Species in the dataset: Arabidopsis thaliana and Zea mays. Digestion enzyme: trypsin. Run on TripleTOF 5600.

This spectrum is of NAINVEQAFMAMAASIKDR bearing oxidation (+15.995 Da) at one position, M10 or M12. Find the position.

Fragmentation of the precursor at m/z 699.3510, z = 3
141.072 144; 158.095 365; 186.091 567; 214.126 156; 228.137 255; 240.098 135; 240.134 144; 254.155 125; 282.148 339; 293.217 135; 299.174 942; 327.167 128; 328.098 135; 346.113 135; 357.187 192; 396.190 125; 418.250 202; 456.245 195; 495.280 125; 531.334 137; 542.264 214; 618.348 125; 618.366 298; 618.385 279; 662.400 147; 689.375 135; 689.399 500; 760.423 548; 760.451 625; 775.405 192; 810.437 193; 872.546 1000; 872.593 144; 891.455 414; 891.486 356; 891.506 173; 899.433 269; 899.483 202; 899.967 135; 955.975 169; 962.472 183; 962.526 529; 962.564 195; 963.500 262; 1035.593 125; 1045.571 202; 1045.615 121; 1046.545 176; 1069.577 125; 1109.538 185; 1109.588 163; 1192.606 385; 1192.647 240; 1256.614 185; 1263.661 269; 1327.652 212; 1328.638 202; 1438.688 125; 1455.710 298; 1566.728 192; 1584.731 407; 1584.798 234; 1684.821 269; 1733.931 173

M10 fits y8 at 891.486 and y9 at 962.526; the alternative, M12, fails to. The location is M10: NAINVEQAFM(ox)AMAASIKDR.

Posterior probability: 99%
Fragment ions:
  158.10 a2
  186.09 b2
  228.14 int IN
  282.15 b3-NH3
  299.17 b3
  396.19 b4-NH3
  418.25 y3
  456.25 int INVE
  531.33 y4
  618.35 y5
  689.40 y6
  760.42 y7
  891.49 y8
  899.43 y16++
  955.98 y17++
  962.53 y9
  1109.54 y10
  1192.61 y11-CH4SO
  1256.61 y11
  1263.66 y12-CH4SO
  1327.65 y12
  1328.64 y12 isotope
  1438.69 y13-NH3
  1455.71 y13
  1566.73 y14-H2O
  1584.73 y14